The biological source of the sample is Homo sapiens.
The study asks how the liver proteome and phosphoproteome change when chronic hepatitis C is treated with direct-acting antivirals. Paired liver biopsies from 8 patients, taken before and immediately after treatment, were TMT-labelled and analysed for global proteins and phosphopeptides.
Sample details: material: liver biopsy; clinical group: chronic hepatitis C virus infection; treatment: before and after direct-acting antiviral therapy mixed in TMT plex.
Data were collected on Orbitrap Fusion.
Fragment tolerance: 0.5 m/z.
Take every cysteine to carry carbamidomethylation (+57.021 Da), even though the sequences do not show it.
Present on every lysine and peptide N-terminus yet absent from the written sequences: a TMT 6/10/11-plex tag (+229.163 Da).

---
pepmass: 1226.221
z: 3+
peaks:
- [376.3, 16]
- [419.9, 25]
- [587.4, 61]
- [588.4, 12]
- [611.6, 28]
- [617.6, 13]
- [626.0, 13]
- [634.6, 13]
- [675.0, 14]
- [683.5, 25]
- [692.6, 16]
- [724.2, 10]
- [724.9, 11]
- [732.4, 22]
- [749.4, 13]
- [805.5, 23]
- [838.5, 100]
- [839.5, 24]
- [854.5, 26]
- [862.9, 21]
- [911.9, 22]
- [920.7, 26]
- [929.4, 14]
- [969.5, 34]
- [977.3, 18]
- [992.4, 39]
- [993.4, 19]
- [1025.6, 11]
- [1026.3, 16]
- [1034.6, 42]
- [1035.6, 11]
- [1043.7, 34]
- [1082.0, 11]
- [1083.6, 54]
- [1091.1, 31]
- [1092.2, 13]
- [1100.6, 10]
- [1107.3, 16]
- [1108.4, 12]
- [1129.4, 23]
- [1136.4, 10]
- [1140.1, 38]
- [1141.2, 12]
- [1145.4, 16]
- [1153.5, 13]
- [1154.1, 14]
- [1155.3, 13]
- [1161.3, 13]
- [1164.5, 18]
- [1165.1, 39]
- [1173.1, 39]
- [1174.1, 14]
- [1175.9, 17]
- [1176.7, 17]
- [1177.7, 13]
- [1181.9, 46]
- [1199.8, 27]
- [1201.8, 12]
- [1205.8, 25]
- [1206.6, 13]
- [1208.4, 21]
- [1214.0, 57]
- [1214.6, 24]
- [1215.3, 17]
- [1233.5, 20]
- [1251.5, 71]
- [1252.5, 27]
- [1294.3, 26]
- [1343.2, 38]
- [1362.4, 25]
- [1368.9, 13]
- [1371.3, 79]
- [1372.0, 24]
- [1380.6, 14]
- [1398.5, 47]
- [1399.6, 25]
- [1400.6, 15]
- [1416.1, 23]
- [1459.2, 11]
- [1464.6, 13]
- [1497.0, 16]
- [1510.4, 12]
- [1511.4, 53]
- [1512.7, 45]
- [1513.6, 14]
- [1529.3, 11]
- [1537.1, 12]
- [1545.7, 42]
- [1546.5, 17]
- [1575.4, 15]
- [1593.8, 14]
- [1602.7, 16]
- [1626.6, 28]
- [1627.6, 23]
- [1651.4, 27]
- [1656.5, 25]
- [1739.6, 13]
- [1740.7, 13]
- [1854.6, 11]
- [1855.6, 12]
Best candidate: KPAT(+79.97)PAEDDEDDDIDLFGSDNEEEDK
Reliability: 0.99
Alternative assignments: nothing close
Molecular formula: C143[13C]12H238N32[15N]3O65P | Theoretical neutral mass: 3675.6445 Da | Matched intensity: 60% | Bond coverage: 17 of 25 | Precursor neutral mass: 3675.641 Da
Assigned peaks: y1 376.3; b4-H3PO4++ 419.9; b1 587.4; b1 isotope 588.4; b8-H3PO4++ or y9++ 626.0; b8++ 675.0; b9-H3PO4++ 683.5; b9++ or y4-NH3 732.4; y4 749.4; b11-H3PO4++ 805.5; b4-H3PO4 838.5; b4-H3PO4 isotope 839.5; b11++ 854.5; b12-H3PO4++ 862.9; b12++ 911.9; b13++ 969.5; y6 992.4; y6 isotope 993.4; b15-H3PO4++ 1034.6; b15++ 1083.6; b16-H3PO4++ 1091.1; y7 or y17++ 1107.3; b16++ 1140.1; b17-H3PO4++ 1164.5; y18++ 1165.1; b17++ 1214.0; b7 1233.5; y9 1251.5; y9 isotope 1252.5; b20-H3PO4++ 1294.3; b20++ 1343.2; y22++ 1371.3; y10 1398.5; y10 isotope 1399.6; b22++ 1464.6; y24++ 1497.0; y11 1511.4; b23++ 1529.3; y25++ 1545.7; b24++ 1593.8; y12 1626.6; y12 isotope 1627.6; b25++ 1651.4; y13 1739.6; y13 isotope 1740.7; y14 1854.6; y14 isotope 1855.6